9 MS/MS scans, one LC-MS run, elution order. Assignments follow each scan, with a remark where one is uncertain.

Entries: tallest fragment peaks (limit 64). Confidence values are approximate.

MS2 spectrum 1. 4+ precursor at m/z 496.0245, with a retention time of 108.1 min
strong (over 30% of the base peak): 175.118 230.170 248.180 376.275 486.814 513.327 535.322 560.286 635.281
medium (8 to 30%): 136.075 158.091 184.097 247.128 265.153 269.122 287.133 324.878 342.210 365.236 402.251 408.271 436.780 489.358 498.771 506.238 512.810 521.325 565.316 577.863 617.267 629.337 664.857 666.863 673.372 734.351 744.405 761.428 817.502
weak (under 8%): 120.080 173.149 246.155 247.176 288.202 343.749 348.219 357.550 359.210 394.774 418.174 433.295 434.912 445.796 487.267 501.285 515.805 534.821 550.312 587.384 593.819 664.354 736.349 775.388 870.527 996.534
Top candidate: [TMT6plex]-VK[TMT6plex]EGM[Oxidation]NIVEAMER via the M+1 peak (prob. 98%)
Elemental formula: C78[13C]8H148N20[15N]2O26S2
Protein: Peptidyl-prolyl cis-trans isomerase A (PPIA, P62937)
Position in protein: 132-144
Fragment ions: y1-NH3 = 158.091; y1 = 175.118; cleaved tag = 230.170; y2-NH3 = 287.133; b2²⁺ = 343.749; b3²⁺ = 408.271; y3-NH3 = 418.174; b4²⁺ = 436.780; y4 = 506.238; y5-H2O = 617.267; y5 = 635.281; y6 = 734.351

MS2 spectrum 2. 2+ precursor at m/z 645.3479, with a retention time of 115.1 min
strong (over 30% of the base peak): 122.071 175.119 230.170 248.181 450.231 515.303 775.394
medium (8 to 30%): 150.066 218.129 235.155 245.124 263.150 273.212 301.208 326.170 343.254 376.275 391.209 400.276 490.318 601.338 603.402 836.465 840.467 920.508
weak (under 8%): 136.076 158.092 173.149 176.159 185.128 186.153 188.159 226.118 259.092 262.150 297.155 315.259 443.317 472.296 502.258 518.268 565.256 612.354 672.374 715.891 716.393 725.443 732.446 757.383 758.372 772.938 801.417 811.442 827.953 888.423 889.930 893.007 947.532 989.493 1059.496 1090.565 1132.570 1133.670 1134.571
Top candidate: [TMT6plex]-AVDPLDSTSR (prob. 99%)
Elemental formula: C51[13C]4H93N14[15N]O20
Error: -1.0 ppm
Protein: ATP synthase F(1) complex subunit beta, mitochondrial (ATP5F1B, P06576)
Position in protein: 397-406
Fragment ions: y1-NH3 = 158.092; y1 = 175.119; cleaved tag = 230.170; y2-NH3 = 245.124; y2 = 262.150; a1 = 273.212; b1 = 301.208; internal DPL = 326.170; b2 = 400.276; y4 = 450.231; b3 = 515.303; y5 = 565.256; b4 = 612.354; b5 = 725.443; y7-H2O = 757.383; y7-NH3 = 758.372; y7 = 775.394; b6 = 840.467; y9 = 989.493

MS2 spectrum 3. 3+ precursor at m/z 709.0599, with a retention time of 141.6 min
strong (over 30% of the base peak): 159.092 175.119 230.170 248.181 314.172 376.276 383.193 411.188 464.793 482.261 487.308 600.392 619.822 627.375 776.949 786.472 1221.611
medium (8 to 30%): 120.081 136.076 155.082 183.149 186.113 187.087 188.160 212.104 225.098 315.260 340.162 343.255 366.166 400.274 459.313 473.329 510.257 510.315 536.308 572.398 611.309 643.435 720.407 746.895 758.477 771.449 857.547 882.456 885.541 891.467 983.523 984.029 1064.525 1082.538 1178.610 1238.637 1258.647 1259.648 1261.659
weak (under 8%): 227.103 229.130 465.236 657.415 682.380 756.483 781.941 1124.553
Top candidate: [TMT6plex]-LGSLWVPGGQGGSGNPVRR via the M+2 peak (prob. 90%)
Elemental formula: C90[13C]4H152N29[15N]O26
Protein: Antigen peptide transporter 1 (TAP1, Q03518)
Position in protein: 157-175
Fragment ions: immonium W = 159.092; y1 = 175.119; internal PGG = 212.104; cleaved tag = 230.170; a1 = 315.260; internal PGGQ = 340.162; b1 = 343.255; b2 = 400.274; a3 = 459.313; b3 = 487.308; y4-NH3 = 510.315; a4 = 572.398; b4 = 600.392; y13-NH3²⁺ = 611.309; y13²⁺ = 619.822; a5 = 758.477; b5 = 786.472; a6 = 857.547; y9-NH3 = 882.456; b6 = 885.541; y12-NH3 = 1124.553; y13-NH3 = 1221.611; y13 = 1238.637

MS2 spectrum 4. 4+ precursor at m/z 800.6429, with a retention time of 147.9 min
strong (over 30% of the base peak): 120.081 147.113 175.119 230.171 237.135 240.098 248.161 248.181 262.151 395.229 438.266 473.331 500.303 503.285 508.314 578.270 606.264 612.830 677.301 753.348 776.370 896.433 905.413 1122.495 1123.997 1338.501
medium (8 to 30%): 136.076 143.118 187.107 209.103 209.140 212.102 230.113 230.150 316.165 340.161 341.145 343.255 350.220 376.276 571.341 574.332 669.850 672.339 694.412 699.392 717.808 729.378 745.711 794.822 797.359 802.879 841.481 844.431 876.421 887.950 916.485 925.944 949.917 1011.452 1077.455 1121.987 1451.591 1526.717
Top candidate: [TMT6plex]-EYFK[TMT6plex]LC[Carbamidomethyl]PENFRDEDVFVC[Carbamidomethyl]ESR via the M+2 peak (prob. 90%)
Elemental formula: C136[13C]8H215N33[15N]2O43S2
Protein: Protein polybromo-1 (PBRM1, Q86U86)
Position in protein: 1042-1062
Fragment ions: immonium F = 120.081; immonium Y = 136.076; y1 = 175.119; cleaved tag = 230.171; y2 = 262.151; y6 = 797.359; y7 = 896.433; y15²⁺ = 949.917; y8 = 1011.452; y17-H2O²⁺ = 1077.455; y9-H2O = 1122.495

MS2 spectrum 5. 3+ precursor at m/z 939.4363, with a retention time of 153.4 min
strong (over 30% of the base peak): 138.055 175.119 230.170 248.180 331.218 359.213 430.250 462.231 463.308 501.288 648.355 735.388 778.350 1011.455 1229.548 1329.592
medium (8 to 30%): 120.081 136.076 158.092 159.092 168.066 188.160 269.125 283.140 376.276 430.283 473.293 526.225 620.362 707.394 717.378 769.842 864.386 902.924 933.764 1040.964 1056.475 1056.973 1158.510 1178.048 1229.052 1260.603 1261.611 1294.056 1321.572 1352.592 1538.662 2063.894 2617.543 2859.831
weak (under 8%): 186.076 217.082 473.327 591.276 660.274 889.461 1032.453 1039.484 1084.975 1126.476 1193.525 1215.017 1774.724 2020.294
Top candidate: [TMT6plex]-EAAFSPGQQDWSRDFC[Carbamidomethyl]IEASER via the M+1 peak (prob. 99%)
Elemental formula: C118[13C]4H180N33[15N]O41S
Protein: 182 kDa tankyrase-1-binding protein (TNKS1BP1, Q9C0C2)
Position in protein: 1099-1120
Fragment ions: immonium F = 120.081; y1-NH3 = 158.092; immonium W = 159.092; y1 = 175.119; internal SE = 217.082; cleaved tag = 230.170; internal PGQ = 283.140; a1 = 331.218; b1 = 359.213; b2 = 430.250; y4 = 462.231; a3 = 473.293; b3 = 501.288; internal PGQQD = 526.225; y5 = 591.276; a4 = 620.362; b4 = 648.355; a5 = 707.394; b5-H2O = 717.378; b5 = 735.388; y12-NH3²⁺ = 769.842; y12²⁺ = 778.350; y7 = 864.386; b7 = 889.461; b14²⁺ = 902.924; y8 = 1011.455; y17-NH3²⁺ = 1032.453; y17²⁺ = 1040.964; b16²⁺ = 1056.475; b16²⁺ 13C = 1056.973; y9 = 1126.476; y20²⁺ = 1193.525; y21²⁺ = 1229.052; y21²⁺ 13C = 1229.548; b10 = 1260.603; b10 13C = 1261.611; y11-NH3 = 1352.592; y12-NH3 = 1538.662; y17-NH3 = 2063.894

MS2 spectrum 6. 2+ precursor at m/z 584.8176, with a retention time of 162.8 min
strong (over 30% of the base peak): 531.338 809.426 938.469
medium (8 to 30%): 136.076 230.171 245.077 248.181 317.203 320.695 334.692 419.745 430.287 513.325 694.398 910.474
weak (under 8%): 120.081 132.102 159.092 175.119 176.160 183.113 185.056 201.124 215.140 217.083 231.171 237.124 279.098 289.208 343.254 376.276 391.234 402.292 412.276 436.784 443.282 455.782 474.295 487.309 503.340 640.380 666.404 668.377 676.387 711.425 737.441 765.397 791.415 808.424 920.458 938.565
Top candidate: [TMT6plex]-SLTYDEVI (prob. 99%)
Elemental formula: C50[13C]4H86N9[15N]O18
Error: -1.7 ppm
Protein: Mitogen-activated protein kinase 14 (MAPK14, Q16539)
Position in protein: 339-346
Fragment ions: y1 = 132.102; immonium Y = 136.076; internal LT = 215.140; internal DE-CO = 217.083; cleaved tag = 230.171; y2 = 231.171; internal DE = 245.077; internal YD = 279.098; a1 = 289.208; b1 = 317.203; a2 = 402.292; b2-H2O = 412.276; b2 = 430.287; a3 = 503.340; b3-H2O = 513.325; b3 = 531.338; a4 = 666.404; b4-H2O = 676.387; b4 = 694.398; b5-H2O = 791.415; b5 = 809.426; a6 = 910.474; b6-H2O = 920.458; b6 = 938.469

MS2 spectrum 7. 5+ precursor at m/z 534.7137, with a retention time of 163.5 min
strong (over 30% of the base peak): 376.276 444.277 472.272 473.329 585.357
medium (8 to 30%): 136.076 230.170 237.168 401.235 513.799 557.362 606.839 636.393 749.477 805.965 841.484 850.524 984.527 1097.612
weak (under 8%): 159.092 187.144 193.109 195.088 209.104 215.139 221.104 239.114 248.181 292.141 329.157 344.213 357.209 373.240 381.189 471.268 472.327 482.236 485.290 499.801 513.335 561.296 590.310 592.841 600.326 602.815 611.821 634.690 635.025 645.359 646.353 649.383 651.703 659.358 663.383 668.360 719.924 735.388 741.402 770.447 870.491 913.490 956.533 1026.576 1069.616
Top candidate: [TMT6plex]-GGGALLGDRWILTAAHTIYPK[TMT6plex] via the M+1 peak (prob. 65%) / [TMT6plex]-GGGALLGDRWILTAAHTLYPK[TMT6plex] via the M+1 peak (prob. 35%)
The I/L forms fit the peaks equally well.
Fragment ions (first sequence): immonium Y = 136.076; immonium W = 159.092; internal LT-CO = 187.144; internal AH = 209.104; internal LT = 215.139; internal HT-H2O = 221.104; cleaved tag = 230.170; y2²⁺ = 237.168; internal HT = 239.114; internal GDR = 329.157; b2 = 344.213; a3 = 373.240; y1 = 376.276; internal TAAH = 381.189; b3 = 401.235; a4 = 444.277; b4 = 472.272; y2 = 473.329; y6-H2O²⁺ = 485.290; b9²⁺ = 513.799; a5 = 557.362; b5 = 585.357; b10²⁺ = 606.839; y3 = 636.393; b11²⁺ = 663.383; b12²⁺ = 719.924; y4 = 749.477; b13²⁺ = 770.447; b14²⁺ = 805.965; b15²⁺ = 841.484; y5 = 850.524; b8 = 870.491

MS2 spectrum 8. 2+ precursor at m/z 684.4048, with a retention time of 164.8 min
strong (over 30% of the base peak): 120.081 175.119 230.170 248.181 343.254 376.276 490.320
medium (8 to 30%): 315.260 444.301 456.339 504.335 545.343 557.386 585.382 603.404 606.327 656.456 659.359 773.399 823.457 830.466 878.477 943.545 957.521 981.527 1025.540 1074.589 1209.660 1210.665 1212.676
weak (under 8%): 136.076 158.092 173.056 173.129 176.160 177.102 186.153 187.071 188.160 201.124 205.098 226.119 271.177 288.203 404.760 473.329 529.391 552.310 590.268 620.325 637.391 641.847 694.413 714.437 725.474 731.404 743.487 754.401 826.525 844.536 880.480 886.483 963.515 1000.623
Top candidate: [TMT6plex]-LFFGEGTVLR (prob. 90%)
Elemental formula: C62[13C]4H103N14[15N]O16
Error: +10.1 ppm
Protein: Cytosolic purine 5'-nucleotidase (NT5C2, P49902)
Position in protein: 294-303
Fragment ions: immonium F = 120.081; y1-NH3 = 158.092; y1 = 175.119; cleaved tag = 230.170; y2-NH3 = 271.177; y2 = 288.203; a1 = 315.260; b1 = 343.254; b2 = 490.320; y5 = 545.343; b3 = 637.391; b4 = 694.413; y7 = 731.404; b5 = 823.457; y8 = 878.477; b6 = 880.480; b7-H2O = 963.515; b7 = 981.527; y9 = 1025.540

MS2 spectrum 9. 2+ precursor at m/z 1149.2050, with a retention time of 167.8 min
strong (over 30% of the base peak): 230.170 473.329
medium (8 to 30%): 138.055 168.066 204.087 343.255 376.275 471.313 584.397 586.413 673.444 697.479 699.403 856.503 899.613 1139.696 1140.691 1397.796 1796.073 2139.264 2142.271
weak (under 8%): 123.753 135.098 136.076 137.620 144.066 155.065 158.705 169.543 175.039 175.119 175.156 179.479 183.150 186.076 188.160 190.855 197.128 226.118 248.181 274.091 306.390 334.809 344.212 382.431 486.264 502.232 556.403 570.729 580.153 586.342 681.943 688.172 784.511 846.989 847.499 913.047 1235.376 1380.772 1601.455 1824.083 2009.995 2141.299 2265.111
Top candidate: [TMT6plex]-LQILSLRDNDLISLPK[TMT6plex] via the M+1 peak (prob. 99%)
Elemental formula: C98[13C]8H184N24[15N]2O29
Protein: Ras suppressor protein 1 (RSU1, Q15404)
Position in protein: 159-174
Fragment ions: cleaved tag = 230.170; b1 = 343.255; y1 = 376.275; b2 = 471.313; y2 = 473.329; a3 = 556.403; b3 = 584.397; y3 = 586.413; y4 = 673.444; b4 = 697.479; b10²⁺ = 699.403; b5 = 784.511; b13-H2O²⁺ = 846.989; y6 = 899.613; precursor-H2O²⁺ = 1139.696; b10-NH3 = 1380.772; b10 = 1397.796; b14 = 1824.083

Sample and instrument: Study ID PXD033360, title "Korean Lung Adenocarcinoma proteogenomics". The biological source of the sample is Homo sapiens. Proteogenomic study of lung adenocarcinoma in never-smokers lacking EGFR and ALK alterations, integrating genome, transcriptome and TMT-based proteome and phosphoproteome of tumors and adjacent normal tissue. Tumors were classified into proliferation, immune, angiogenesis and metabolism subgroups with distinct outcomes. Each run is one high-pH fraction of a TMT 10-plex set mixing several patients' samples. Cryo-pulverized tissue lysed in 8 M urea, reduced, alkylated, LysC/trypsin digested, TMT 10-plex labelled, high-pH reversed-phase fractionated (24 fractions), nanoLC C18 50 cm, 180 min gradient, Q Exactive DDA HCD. The proteins underwent trypsin digestion. MS/MS on Q Exactive, fragmentation by HCD.